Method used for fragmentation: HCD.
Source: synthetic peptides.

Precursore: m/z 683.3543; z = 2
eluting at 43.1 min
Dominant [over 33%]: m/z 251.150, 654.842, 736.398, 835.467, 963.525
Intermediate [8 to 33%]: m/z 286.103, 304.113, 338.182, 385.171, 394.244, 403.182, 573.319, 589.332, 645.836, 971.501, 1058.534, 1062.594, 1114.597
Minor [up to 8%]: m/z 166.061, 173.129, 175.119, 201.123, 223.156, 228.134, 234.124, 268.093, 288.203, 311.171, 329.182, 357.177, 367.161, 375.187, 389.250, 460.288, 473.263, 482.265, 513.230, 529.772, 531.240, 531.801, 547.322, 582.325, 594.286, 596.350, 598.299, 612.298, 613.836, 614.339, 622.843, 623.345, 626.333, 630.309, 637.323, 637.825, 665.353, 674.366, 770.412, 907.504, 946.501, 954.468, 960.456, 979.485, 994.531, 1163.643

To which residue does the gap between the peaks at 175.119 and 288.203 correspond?
The gap comes to 113.084. The residue that fits is leucine or isoleucine (L/I), residue mass 113.084.

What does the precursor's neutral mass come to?
1364.694 Da, which is the difference m/z − 1.00728 multiplied by 2.

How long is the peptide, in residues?
A total of 12 residues.

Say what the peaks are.
963.525 = y8; 736.398 = y6; 835.467 = y7; 286.103 = b3-H2O; 385.171 = b4-H2O; 304.113 = b3; 403.182 = b4; 589.332 = y5; 1062.594 = y9; 573.319 = y10-H2O 2+; 460.288 = y4; 630.309 = b6; 389.250 = y3; 482.265 = y8 2+; 175.119 = y1; 531.240 = b5; 946.501 = y8-NH3; 612.298 = b6-H2O; 513.230 = b5-H2O; 228.134 = internal-VQ; 582.325 = y10 2+; 473.263 = y8-H2O 2+; 288.203 = y2; 375.187 = a4; 531.801 = y9 2+; 329.182 = internal-TVQ; 201.123 = internal-TV; 311.171 = internal-TVQ-H2O; 1163.643 = y10; 173.129 = internal-TV-CO

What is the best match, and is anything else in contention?
DSTVQVFEATIR - very strong

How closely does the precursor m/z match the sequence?
Expected m/z 683.3541; deviation +0.3 ppm.

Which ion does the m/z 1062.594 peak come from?
m/z 1062.594 is due to y9, that is, the last 9 residues (VQVFEATIR), charge 1+.

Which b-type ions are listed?
b3, b4, b5 and b6.

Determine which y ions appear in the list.
y1, y2, y3, y4, y5, y6, y7, y8, y9 and y10.